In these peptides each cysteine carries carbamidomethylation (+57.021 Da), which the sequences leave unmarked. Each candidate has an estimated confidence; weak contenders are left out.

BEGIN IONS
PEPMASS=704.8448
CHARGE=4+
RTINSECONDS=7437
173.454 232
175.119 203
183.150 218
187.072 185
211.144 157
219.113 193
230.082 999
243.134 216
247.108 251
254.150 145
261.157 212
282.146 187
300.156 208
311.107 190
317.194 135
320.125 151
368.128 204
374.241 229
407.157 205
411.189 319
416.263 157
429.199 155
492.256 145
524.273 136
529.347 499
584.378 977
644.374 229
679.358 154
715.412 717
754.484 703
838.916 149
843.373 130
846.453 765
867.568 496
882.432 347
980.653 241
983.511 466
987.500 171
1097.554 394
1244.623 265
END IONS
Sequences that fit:
* YM[Oxidation]GYKPSPLSGFDLFNHMADIVAAR (prob. 99%)
Mods: oxidation on M2 | Formula: C128H190N32O36S2 | Precursor mass error: +1.4 ppm | Share of listed intensity explained: 53% | Cleavages seen: 16 of 24 | Protein: R-phenyllactate dehydratase, medium subunit (fldB, D5RC20) | Position in protein: 215-239 | Taxon: Fusobacterium nucleatum | Neutral mass: 2815.350 Da | Residues whose order the peaks leave open: Y1-M2, Y4-S7, P8-L9, G11-D13
Ion assignments: 175.119 y1; 183.150 int. PL-CO; 211.144 int. PL; 247.108 b2-CH4SO; 282.146 int. PSP; 311.107 b2; 317.194 y3; 320.125 int. GFD; 368.128 b3; 407.157 int. SGFD; 416.263 y4; 492.256 y9 2+; 529.347 y5; 644.374 y6; 679.358 y12 2+; 715.412 y7; 838.916 y15 2+; 843.373 b7; 846.453 y8; 882.432 y16 2+; 983.511 y9; 987.500 y18 2+; 1097.554 y10; 1244.623 y11
Looks chimeric with: EGLELLGIPILNK/2 at m/z 704.92, with 187.072 b2; 261.157 y2; 300.156 b3; 374.241 y3; 429.199 b4; 584.378 y5; 754.484 y7; 867.568 y8; 980.653 y9

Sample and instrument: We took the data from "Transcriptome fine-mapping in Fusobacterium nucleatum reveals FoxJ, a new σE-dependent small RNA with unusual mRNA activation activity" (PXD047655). Sample from Fusobacterium nucleatum subsp. nucleatum ATCC 23726. The sample: strain: ATCC 23726; material: cells; genome: NZ_CP028109.1. Enzyme used for proteolysis: trypsin. How were the spectra acquired? On Orbitrap Fusion, using HCD.